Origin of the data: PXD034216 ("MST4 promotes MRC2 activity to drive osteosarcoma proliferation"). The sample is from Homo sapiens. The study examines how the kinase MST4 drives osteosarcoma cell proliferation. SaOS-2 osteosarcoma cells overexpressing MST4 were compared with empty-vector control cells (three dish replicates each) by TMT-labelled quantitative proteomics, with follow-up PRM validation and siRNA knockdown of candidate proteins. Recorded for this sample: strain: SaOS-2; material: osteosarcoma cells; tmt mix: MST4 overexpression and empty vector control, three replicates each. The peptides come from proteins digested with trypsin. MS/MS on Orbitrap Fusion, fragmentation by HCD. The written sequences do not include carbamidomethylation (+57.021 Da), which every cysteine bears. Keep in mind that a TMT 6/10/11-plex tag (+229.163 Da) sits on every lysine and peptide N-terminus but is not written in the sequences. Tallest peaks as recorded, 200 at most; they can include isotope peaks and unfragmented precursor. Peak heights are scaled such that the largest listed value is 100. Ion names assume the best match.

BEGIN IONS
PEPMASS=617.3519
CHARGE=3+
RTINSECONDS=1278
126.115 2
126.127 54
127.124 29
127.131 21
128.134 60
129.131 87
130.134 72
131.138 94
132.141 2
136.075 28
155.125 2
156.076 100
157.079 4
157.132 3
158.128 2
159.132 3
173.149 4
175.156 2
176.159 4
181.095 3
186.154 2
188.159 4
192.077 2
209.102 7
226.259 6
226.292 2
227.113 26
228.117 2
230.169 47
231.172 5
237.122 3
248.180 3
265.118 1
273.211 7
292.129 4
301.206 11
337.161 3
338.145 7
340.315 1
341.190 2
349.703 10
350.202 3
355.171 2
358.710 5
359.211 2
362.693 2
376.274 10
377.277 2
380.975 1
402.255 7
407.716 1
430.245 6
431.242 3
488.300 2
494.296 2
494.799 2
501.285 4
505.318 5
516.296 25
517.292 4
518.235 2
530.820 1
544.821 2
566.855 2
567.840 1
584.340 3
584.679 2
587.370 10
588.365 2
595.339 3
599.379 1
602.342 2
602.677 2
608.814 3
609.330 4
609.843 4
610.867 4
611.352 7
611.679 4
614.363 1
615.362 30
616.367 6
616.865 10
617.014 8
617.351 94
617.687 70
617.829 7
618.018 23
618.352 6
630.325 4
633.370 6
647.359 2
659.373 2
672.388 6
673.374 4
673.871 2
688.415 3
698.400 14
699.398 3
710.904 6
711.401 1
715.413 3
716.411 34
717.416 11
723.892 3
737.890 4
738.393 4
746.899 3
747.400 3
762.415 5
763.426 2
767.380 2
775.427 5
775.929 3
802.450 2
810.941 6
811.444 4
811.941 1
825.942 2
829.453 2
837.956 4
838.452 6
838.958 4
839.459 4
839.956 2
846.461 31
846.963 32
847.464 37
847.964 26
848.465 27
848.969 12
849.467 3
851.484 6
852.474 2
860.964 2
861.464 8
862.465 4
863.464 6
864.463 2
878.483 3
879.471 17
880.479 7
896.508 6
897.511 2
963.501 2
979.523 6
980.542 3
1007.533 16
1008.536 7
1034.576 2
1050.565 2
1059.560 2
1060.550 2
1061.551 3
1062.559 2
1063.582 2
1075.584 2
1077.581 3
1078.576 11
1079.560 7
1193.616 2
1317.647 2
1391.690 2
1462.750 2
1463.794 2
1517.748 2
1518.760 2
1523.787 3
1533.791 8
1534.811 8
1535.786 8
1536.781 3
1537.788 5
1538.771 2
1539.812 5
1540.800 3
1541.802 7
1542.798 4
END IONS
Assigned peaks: 376.274 -> y1 +K, 505.318 -> y2 +E, 633.370 -> y3 +Q, 762.415 -> y4 +E, 863.464 -> y5 +T, 610.867 -> y6++ +K, 710.904 -> y8++ +AE, 775.427 -> y9++ +E, 301.206 -> b1 +A, 430.245 -> b2 +E, 501.285 -> b3 +A, 630.325 -> b4 +E, 494.296 -> b5++ +K, 544.821 -> b6++ +T, 673.374 -> b8++ +EQ, 737.890 -> b9++ +E, 615.362 -> y3-H2O, 602.342 -> y6-NH3++, 273.211 -> a1, 402.255 -> a2, 611.352 -> p-H2O+++, 617.351 -> p+++, 230.169 -> cleaved tag, 126.115 -> tag reporter, 126.127 -> tag reporter, 127.124 -> tag reporter, 127.131 -> tag reporter, 128.134 -> tag reporter, 129.131 -> tag reporter, 130.134 -> tag reporter, 131.138 -> tag reporter, 132.141 -> tag reporter iso1, 231.172 -> cleaved tag iso1, 377.277 -> y1 iso1, 494.799 -> b5++ iso1, 616.367 -> y3-H2O iso1, 617.687 -> p+++ iso1, 618.018 -> p+++ iso2, 618.352 -> p+++ iso3, 673.871 -> b8++ iso1, 711.401 -> y8++ iso1, 738.393 -> b9++ iso1, 775.929 -> y9++ iso1, 864.463 -> y5 iso1
Assignment: AEAEKTEQEK, almost certain, 99%
Modifications: only the fixed ones; Theoretical neutral mass: 1849.0401 Da; Precursor mass error: -3.4 ppm; Explained intensity: 49%; Bonds covered: 9 of 9; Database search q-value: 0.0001; Observed mass: 1849.034 Da; Residues the ladder does not order: none